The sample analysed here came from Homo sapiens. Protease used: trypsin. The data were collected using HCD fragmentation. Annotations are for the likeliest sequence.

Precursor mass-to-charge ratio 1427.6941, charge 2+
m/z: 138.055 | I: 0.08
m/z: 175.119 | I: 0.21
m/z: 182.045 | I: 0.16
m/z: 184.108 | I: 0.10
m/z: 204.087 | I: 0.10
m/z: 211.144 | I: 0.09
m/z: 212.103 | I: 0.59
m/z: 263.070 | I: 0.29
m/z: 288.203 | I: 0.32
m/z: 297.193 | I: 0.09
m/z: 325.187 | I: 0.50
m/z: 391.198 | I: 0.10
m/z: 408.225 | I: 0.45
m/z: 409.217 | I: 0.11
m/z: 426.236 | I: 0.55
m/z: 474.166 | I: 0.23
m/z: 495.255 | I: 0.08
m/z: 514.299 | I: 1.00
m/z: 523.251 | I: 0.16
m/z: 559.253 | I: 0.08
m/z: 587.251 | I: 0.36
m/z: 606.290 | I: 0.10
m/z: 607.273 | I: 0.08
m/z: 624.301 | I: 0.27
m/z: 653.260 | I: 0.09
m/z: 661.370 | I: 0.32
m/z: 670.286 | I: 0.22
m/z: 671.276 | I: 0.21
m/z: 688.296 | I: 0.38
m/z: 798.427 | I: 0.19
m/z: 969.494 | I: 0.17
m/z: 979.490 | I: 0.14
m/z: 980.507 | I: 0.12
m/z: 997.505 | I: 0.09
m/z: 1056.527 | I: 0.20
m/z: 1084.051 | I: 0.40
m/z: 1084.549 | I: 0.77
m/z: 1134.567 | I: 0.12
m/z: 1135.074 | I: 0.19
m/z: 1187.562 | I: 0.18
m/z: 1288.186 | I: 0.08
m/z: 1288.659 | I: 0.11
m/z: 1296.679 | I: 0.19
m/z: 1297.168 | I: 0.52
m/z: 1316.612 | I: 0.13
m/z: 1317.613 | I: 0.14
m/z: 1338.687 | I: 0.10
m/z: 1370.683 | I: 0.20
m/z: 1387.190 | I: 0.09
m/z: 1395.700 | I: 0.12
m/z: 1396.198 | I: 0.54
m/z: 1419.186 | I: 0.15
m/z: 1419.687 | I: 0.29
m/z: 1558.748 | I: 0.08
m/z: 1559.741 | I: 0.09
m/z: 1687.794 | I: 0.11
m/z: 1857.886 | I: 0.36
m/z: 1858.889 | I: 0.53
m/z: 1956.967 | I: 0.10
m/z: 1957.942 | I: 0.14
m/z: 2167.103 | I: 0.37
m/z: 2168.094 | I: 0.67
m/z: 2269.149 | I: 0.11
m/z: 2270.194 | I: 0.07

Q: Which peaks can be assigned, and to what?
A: y1 +R = 175.119, y2 +I = 288.203, y4 +PE = 514.299, y5 +F = 661.370, y6 +H = 798.427, y8 +GN = 969.494, y9 +S = 1056.527, y10 +M = 1187.562, y11 +E = 1316.612, y13 +EL = 1558.748, y14 +E = 1687.794, y16 +GL = 1857.886, y17 +V = 1956.967, y19 +PL = 2167.103, y19++ = 1084.051, y20++ +T = 1134.567, y23++ +PNL = 1296.679, b2 +DM[Oxidation] = 263.070, b4 +PN = 474.166, b5 +L = 587.251, b6 +T = 688.296, b9 +PLV = 997.505, b5-CH4SO = 523.251, b6-CH4SO = 624.301, b6-H2O = 670.286, b6-NH3 = 671.276, b9-H2O = 979.490, a5 = 559.253, precursor-CH4SO++ = 1395.700, precursor-NH3++ = 1419.186, PN-CO internal = 184.108, PL internal = 211.144, PN internal = 212.103, PNL internal = 325.187, PNLT internal = 426.236, y19++ isotope = 1084.549, y20++ isotope = 1135.074, y11 isotope = 1317.613, precursor-NH3++ isotope = 1419.687, y13 isotope = 1559.741, y16 isotope = 1858.889, y19 isotope = 2168.094

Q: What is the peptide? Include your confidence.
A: {"DM[Oxidation]PNLTPLVGLEELEMSGNHFPEIR": "99%"}

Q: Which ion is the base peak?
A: At m/z 514.299 the ion is y4, which denotes the last 4 residues (PEIR), charge 1+.

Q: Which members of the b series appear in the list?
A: b2, b4, b5, b6 and b9.

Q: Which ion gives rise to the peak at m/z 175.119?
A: That's y1 at m/z 175.119, in other words the last residue (R), charge 1+.